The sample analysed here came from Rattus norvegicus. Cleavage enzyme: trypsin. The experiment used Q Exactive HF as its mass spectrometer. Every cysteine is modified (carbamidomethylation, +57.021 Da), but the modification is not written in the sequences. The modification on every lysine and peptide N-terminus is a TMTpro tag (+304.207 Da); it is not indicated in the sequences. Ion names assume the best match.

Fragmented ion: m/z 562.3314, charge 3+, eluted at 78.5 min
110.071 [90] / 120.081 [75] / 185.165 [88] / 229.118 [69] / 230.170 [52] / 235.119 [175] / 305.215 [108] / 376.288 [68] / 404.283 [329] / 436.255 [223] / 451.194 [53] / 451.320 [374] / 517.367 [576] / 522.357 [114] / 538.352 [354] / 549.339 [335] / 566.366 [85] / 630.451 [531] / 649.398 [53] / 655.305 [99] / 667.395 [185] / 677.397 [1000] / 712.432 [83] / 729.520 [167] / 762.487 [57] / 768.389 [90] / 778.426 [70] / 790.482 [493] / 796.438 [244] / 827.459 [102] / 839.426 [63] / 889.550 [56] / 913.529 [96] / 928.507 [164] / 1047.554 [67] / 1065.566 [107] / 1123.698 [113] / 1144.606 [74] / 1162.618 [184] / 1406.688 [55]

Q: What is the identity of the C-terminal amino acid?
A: K = lysine.

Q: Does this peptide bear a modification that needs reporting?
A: No modifications to list.

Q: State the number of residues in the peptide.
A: 9 residues in total.

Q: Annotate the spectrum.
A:
229.118  internal-VE
305.215  tag ion
436.255  b1
451.320  y1
538.352  y2
549.339  b2
649.398  a3
667.395  y3
677.397  b3
762.487  a4
778.426  y4-18
790.482  b4
796.438  y4
889.550  b5

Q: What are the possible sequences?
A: MLQLVEESK
Estimated confidence: 0.99
Other possibilities: none

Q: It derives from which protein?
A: Synaptosomal-associated protein 25 (Snap25, P60881), residues 32 to 40.

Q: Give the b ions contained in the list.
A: b1, b2, b3, b4 and b5.

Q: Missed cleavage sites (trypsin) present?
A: No missed sites.

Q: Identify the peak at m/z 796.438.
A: Assignment for m/z 796.438: y4, i.e. the last 4 residues (EESK), charge 1+.